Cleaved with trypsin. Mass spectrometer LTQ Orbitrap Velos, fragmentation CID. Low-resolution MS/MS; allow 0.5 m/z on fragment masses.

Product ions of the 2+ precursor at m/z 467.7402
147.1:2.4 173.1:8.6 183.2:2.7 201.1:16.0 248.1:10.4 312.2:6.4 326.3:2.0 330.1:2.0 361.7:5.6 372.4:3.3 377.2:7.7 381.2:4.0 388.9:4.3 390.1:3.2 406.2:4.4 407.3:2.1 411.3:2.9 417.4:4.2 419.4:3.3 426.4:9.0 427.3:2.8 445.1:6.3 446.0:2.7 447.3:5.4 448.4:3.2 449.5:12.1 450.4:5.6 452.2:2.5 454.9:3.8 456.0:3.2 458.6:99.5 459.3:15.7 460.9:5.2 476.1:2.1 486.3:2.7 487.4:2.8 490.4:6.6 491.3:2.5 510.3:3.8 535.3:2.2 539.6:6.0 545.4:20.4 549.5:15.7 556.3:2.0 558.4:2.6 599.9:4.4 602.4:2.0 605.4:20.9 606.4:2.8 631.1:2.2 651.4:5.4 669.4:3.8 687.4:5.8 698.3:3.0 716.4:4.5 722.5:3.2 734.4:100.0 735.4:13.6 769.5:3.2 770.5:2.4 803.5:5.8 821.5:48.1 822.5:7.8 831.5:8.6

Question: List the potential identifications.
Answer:
- LSEDLETK, 99%

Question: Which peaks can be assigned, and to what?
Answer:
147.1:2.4 [y(1)] 173.1:8.6 [a(2)] 183.2:2.7 [b(2)-H2O] 201.1:16.0 [b(2)] 248.1:10.4 [y(2)] 312.2:6.4 [b(3)-H2O] 326.3:2.0 [?] 330.1:2.0 [b(3)] 361.7:5.6 [?] 372.4:3.3 [?] 377.2:7.7 [y(3)] 381.2:4.0 [?] 388.9:4.3 [?] 390.1:3.2 [?] 406.2:4.4 [?] 407.3:2.1 [?] 411.3:2.9 [?] 417.4:4.2 [?] 419.4:3.3 [?] 426.4:9.0 [?] 427.3:2.8 [?] 445.1:6.3 [?] 446.0:2.7 [?] 447.3:5.4 [?] 448.4:3.2 [?] 449.5:12.1 [?] 450.4:5.6 [?] 452.2:2.5 [?] 454.9:3.8 [?] 456.0:3.2 [?] 458.6:99.5 [prec-H2O++] 459.3:15.7 [?] 460.9:5.2 [?] 476.1:2.1 [?] 486.3:2.7 [?] 487.4:2.8 [?] 490.4:6.6 [y(4)] 491.3:2.5 [y(4) 13C] 510.3:3.8 [?] 535.3:2.2 [?] 539.6:6.0 [?] 545.4:20.4 [?] 549.5:15.7 [?] 556.3:2.0 [?] 558.4:2.6 [b(5)] 599.9:4.4 [?] 602.4:2.0 [?] 605.4:20.9 [y(5)] 606.4:2.8 [y(5) 13C] 631.1:2.2 [?] 651.4:5.4 [?] 669.4:3.8 [b(6)-H2O] 687.4:5.8 [b(6)] 698.3:3.0 [?] 716.4:4.5 [y(6)-H2O] 722.5:3.2 [?] 734.4:100.0 [y(6)] 735.4:13.6 [y(6) 13C] 769.5:3.2 [?] 770.5:2.4 [?] 803.5:5.8 [y(7)-H2O] 821.5:48.1 [y(7)] 822.5:7.8 [y(7) 13C] 831.5:8.6 [?]